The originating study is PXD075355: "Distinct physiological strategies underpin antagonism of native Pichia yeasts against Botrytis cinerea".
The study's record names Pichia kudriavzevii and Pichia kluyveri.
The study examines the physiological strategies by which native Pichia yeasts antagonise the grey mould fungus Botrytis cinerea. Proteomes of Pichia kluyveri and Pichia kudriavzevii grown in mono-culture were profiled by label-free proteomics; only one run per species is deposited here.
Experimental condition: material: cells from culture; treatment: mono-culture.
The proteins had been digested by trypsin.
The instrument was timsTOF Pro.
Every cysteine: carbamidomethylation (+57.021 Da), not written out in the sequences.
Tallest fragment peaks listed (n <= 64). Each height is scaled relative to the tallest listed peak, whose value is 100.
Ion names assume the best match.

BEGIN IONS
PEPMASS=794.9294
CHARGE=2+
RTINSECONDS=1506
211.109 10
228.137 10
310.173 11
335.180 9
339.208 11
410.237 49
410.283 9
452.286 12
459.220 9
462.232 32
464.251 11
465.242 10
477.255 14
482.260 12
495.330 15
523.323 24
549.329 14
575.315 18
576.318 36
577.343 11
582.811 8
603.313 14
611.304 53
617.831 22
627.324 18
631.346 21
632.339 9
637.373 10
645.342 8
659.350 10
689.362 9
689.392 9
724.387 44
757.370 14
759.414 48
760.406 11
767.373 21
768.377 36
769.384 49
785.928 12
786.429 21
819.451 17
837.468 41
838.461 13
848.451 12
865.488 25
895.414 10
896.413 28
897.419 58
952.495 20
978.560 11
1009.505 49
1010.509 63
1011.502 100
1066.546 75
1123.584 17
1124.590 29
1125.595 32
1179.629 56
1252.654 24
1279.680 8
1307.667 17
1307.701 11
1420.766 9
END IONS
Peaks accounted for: [(310.173, "y2 +YK"), (482.260, "y4 +TA"), (611.304, "y5 +E"), (724.387, "y6 +I"), (837.468, "y7 +L"), (952.495, "y8 +D"), (1066.546, "y9 +N"), (1179.629, "y10 +I"), (1307.701, "y11 +Q"), (1420.766, "y12 +L"), (759.414, "y13++ +P"), (410.237, "b4"), (523.323, "b5 +I"), (637.373, "b6 +N"), (865.488, "b8 +DL"), (978.560, "b9 +I"), (1279.680, "b12 +ETA"), (464.251, "y4-H2O"), (465.242, "y4-NH3"), (819.451, "y7-H2O"), (645.342, "y11-H2O++"), (848.451, "b8-NH3"), (495.330, "a5"), (785.928, "prec-H2O++"), (786.429, "prec-NH3++"), (452.286, "internal PLQI")]
Likeliest peptide: APLQINDLIETAYK (confident, 99%)
Molecular formula: C72H117N17O23
Intensity explained: 42%
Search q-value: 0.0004
Observed mass: 1587.844 Da
Order taken from the database: T11-A12, Y13-K14